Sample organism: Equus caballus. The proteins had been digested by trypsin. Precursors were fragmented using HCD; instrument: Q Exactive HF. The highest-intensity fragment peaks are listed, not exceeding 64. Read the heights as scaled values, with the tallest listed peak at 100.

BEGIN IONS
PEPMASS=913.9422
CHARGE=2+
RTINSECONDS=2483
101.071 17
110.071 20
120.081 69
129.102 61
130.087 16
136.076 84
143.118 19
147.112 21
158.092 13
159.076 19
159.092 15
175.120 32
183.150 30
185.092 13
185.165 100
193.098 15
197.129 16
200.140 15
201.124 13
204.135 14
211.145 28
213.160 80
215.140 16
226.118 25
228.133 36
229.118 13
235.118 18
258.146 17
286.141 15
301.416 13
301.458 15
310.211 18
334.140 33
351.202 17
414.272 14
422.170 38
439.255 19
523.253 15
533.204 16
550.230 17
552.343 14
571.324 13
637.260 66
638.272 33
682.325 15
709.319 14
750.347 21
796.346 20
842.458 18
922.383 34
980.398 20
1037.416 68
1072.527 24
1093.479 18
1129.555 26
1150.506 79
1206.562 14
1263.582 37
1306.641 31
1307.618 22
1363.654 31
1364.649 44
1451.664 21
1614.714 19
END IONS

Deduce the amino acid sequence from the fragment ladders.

Precursor record: m/z 913.9422 | charge 2+ | neutral mass 1825.870 Da.

y series, read from the C-terminus, beginning at water plus a proton (19.018):
y1 147.112: +128.094 = K
y3 422.170: +275.058 = tentatively C(+57.02) + D, order unknown
y4 550.230: +128.060 = Q
y5 637.260: +87.030 = S
y6 750.347: +113.087 = L/I
y7 922.383: +172.036 = D(+57.02)
y8 1037.416: +115.033 = D
y9 1150.506: +113.090 = L/I
y10 1263.582: +113.076 = L/I
y11 1364.649: +101.067 = T
y12 1451.664: +87.015 = S
y13 1614.714: +163.050 = Y
From the end of the y ladder to the whole peptide (MH+): 212.16 = tentatively L/I + V, order unknown

Sequence with mass gaps: [212.16 Da]YSTLLDD[Carbamidomethyl]LSQ[275.058 Da]K. L = Leu or Ile.

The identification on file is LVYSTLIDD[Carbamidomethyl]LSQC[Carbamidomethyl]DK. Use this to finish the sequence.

Gap 212.16 -> LV (212.152)
Gap 275.058 -> C[Carbamidomethyl]D (275.058)
Its calculated mass is 1825.877 Da, and the precursor gives 1825.870.

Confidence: 85%
Runners-up: LVYSTLID[Carbamidomethyl]DLSQC[Carbamidomethyl]DK (confidence 5%)
Peaks accounted for under the best match: imm Q = 101.071 | y1-H2O = 129.102 | y1-NH3 = 130.087 | imm Y = 136.076 | y1 = 147.112 | a2 = 185.165 | TL-H2O internal = 197.129 | LS internal = 201.124 | b2 = 213.160 | TL internal = 215.140 | ID internal = 229.118 | D[Carbamidomethyl]L-CO internal = 258.146 | D[Carbamidomethyl]L internal = 286.141 | y3 = 422.170 | y4-NH3 = 533.204 | y4 = 550.230 | y5 = 637.260 | y6 = 750.347 | y7 = 922.383 | y8 = 1037.416 | y9 = 1150.506 | y10 = 1263.582 | y11 = 1364.649 | y12 = 1451.664 | y13 = 1614.714